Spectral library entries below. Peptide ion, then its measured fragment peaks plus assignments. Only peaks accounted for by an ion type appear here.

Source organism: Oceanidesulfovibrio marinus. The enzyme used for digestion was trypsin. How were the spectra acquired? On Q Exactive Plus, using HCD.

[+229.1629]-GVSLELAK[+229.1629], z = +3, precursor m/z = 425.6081
102.0553		2558 [immonium E]
157.1334		634 [int LA-CO]
185.1283		388 [int LA]
215.1387		363 [int LE-CO]
224.1597		367 [y2++]
230.1699		2077 [cleaved tag]
243.1337		240 [int LE]
280.7016		320 [y3++]
287.1915		249 [b1+]
358.2648		349 [a2+]
376.2749		7348 [y1+]
386.2592		1120 [b2+]
445.2966		395 [a3+]
447.3122		9999 [y2+]
455.2810		1628 [b3-H2O+]
473.2914		4606 [b3+]
558.3803		1089 [a4+]
560.3961		2885 [y3+]
568.3652		492 [b4-H2O+]
586.3755		3811 [b4+]
671.4281		602 [y4-H2O+]
687.4225		957 [a5+]
689.4382		408 [y4+]
715.4180		6645 [b5+]
828.5032		311 [b6+]
Confidence: very high